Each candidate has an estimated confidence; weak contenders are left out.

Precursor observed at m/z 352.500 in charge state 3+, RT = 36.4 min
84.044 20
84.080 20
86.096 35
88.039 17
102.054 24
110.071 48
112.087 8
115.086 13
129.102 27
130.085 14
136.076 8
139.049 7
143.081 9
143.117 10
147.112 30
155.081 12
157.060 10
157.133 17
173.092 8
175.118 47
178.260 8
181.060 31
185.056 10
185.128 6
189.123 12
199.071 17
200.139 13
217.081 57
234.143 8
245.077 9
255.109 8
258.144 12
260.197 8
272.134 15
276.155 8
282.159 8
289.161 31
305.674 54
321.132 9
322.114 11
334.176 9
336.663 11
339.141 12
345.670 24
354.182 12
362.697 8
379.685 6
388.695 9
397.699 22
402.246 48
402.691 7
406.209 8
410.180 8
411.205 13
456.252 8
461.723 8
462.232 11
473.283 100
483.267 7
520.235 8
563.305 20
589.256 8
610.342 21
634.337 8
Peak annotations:
mz,ion
175.118,y1 +R
289.161,y2 +N
402.246,y3 +I
473.283,y4 +A
610.342,y5 +H
305.674,y5^2+
362.697,y6^2+ +N
406.209,y7^2+ +S
245.077,b2 +DE
272.134,y2-NH3
456.252,y4-NH3
354.182,y6-NH3^2+
397.699,y7-NH3^2+
461.723,y8-H2O^2+
88.039,a1
217.081,a2
157.133,AI-CO internal
185.128,AI internal
321.132,SNH-H2O internal
339.141,SNH internal
410.180,SNHA internal
84.044,imm(E-H2O)
86.096,imm(L/I)
102.054,imm(E)
110.071,imm(H)
112.087,imm(R-NH3)
Match: DESNHAINR
Estimated confidence: 99%
Competing matches: -
Modified residues: none; Calculated monoisotopic mass: 1054.4792 Da; Share of listed intensity explained: 59%; Observed mass: 1054.478 Da

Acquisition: Sample conditions: organism: Saccharomyces cerevisiae. The sample was digested using trypsin. The peptide ions were fragmented by HCD.